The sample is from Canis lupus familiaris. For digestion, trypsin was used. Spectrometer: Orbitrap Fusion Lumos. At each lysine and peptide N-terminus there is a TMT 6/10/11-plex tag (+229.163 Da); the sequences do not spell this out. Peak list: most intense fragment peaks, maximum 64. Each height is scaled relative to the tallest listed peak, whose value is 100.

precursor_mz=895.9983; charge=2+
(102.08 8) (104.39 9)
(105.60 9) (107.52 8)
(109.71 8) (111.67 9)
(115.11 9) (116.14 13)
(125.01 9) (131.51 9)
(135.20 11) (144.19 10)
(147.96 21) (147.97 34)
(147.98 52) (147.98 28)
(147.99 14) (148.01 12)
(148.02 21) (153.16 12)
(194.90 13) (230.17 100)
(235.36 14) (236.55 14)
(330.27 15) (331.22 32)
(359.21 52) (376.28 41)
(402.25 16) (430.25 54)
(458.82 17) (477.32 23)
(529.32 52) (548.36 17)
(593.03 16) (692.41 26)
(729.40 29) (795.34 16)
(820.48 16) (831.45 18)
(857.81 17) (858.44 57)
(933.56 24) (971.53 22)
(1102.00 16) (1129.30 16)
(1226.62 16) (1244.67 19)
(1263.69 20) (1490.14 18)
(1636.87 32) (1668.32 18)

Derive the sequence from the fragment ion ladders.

For precursor m/z 895.9983 and charge 2+: neutral mass 1789.982 Da.

Reading from the C-terminal end, the y series starts at water plus a proton (19.018):
y1 376.28: +357.26 = K(+229.16)
y2 477.32: +101.04 = T
y3 548.36: +71.04 = A
y5 692.41: +144.05 = a mass that would fit G + S
y6 820.48: +128.07 = Q
y7 933.56: +113.08 = L/I
How far from the last y ion to MH+? 857.43 = a gap (residues unknown)

b series | from N-terminus | start H+ (1.007):
b1 359.21: +358.20 = E with the terminal +229.16
b2 430.25: +71.04 = A
b3 529.32: +99.07 = V
b5 729.40: +200.08 = a mass that would fit A + E, or C + P
b6 858.44: +129.04 = E
b7 971.53: +113.09 = L/I

That gives EAV<gap 200.08>ELQ<gap 144.05>ATK; these steps do not settle the rest. Leu and Ile weigh the same, so both are written L.

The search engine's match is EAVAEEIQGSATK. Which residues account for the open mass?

200.08: AE, 200.080 by calculation
144.05: GS, 144.053 by calculation
Whole peptide: calculated 1789.983 Da, measured 1789.982.

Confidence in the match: 0.99
Ions assigned:
- y1, 376.28
- y2, 477.32
- y3, 548.36
- y5, 692.41
- y6, 820.48
- y7, 933.56
- b1, 359.21
- b2, 430.25
- b3, 529.32
- b5, 729.40
- b6, 858.44
- b7, 971.53
- y10-H2O, 1244.67
- b10-NH3, 1226.62
- a1, 331.22
- a2, 402.25
- tag ion, 230.17